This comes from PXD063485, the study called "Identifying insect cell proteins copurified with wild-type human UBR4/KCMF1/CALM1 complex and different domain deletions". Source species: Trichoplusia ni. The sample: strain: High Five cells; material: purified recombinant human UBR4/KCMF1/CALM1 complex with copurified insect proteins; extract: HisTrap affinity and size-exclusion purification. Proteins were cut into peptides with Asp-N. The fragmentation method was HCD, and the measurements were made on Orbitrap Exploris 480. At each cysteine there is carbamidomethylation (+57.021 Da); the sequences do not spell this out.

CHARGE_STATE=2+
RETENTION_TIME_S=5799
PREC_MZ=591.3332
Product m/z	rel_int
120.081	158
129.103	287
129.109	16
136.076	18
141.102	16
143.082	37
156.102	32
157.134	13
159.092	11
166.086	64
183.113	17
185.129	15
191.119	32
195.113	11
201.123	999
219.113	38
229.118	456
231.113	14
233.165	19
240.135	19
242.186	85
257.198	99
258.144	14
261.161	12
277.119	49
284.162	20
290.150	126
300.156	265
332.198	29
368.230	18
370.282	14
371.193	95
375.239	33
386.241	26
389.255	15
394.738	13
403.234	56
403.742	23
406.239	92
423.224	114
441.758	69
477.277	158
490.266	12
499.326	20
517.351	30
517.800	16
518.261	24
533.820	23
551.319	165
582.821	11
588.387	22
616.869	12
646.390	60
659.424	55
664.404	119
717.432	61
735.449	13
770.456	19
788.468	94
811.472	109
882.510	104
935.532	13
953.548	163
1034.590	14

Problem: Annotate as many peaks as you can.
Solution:
| m/z | ion |
|---|---|
| 166.09 | y1 |
| 423.22 | y3 |
| 551.32 | y4 |
| 664.40 | y5 |
| 811.47 | y6 |
| 406.24 | y6^2 |
| 882.51 | y7 |
| 441.76 | y7^2 |
| 953.55 | y8 |
| 477.28 | y8^2 |
| 533.82 | y9^2 |
| 229.12 | b2 |
| 300.16 | b3 |
| 371.19 | b4 |
| 518.26 | b5 |
| 277.12 | y2-H2O |
| 646.39 | y5-H2O |
| 935.53 | y8-H2O |
| 201.12 | a2 |
| 490.27 | a5 |
| 582.82 | precursor-NH3^2 |
| 143.08 | internal-AA |
| 157.13 | internal-IA-CO |
| 185.13 | internal-IA |
| 191.12 | internal-AF-CO |
| 219.11 | internal-AF |
| 233.17 | internal-FI-CO |
| 240.14 | internal-KE-H2O |
| 242.19 | internal-IK |
| 257.20 | internal-KK |
| 258.14 | internal-KE |
| 261.16 | internal-FI |
| 290.15 | internal-AAF |
| 332.20 | internal-AFI |
| 368.23 | internal-KKE-H2O |
| 370.28 | internal-IKK |
| 386.24 | internal-KKE |
| 389.26 | internal-FIK |
| 403.23 | internal-IAAF |
| 499.33 | internal-IKKE |
| 517.35 | internal-FIKK |
| 120.08 | immonium F |

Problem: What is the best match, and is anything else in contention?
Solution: DIAAFIKKEF (0.99)